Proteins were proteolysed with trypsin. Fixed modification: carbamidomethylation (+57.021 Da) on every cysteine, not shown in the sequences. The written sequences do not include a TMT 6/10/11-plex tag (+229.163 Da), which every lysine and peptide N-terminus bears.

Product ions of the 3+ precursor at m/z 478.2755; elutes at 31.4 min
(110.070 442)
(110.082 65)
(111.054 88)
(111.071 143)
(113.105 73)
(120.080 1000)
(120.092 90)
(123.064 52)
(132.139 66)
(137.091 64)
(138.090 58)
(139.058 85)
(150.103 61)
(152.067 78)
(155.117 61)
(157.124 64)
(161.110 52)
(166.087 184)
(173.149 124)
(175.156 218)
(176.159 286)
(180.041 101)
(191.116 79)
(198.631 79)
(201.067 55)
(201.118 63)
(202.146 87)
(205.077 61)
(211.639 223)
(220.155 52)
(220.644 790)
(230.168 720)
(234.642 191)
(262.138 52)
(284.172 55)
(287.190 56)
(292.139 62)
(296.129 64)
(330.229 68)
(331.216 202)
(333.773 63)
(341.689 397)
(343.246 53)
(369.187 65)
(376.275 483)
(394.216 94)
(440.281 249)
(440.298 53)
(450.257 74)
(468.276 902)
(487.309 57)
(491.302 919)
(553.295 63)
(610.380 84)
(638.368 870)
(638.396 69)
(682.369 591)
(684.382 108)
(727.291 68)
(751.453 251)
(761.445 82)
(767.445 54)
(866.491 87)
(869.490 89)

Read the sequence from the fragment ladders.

Precursor at m/z 478.2755 and 3+, hence neutral mass 1431.805 Da.

Starting from water plus a proton (19.018), the y series reads from the C-terminus:
y1 376.275: +357.257 = K(+229.16)
y2 491.302: +115.027 = D
y3 638.368: +147.066 = F
y4 751.453: +113.085 = L/I
Last y ion to MH+: 681.36 = residues not identified by this step

Start at 1.007 (a proton) and follow the b series from the N-terminus:
b1 331.216: +330.209 = T with the terminal +229.16
b2 468.276: +137.060 = H
b4 682.369: +214.093 = possibly D + V

These steps get as far as TH[gap 214.093]LFDK, leaving the gaps open. Any L could be I.

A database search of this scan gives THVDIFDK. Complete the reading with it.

VD accounts for the 214.093 gap (calc. 214.095).
The whole peptide comes to 1431.813 Da, against 1431.805 measured.

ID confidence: high, 99%
Interpreted peaks:
| m/z | ion |
|---|---|
| 120.080 | F immonium |
| 491.302 | y2 |
| 468.276 | b2 |
| 638.368 | y3 |
| 230.168 | tag ion |
| 682.369 | b4 |
| 376.275 | y1 |
| 110.070 | H immonium |
| 341.689 | b4²⁺ |
| 751.453 | y4 |
| 440.281 | a2 |
| 331.216 | b1 |
| 234.642 | b2²⁺ |
| 284.172 | b3²⁺ |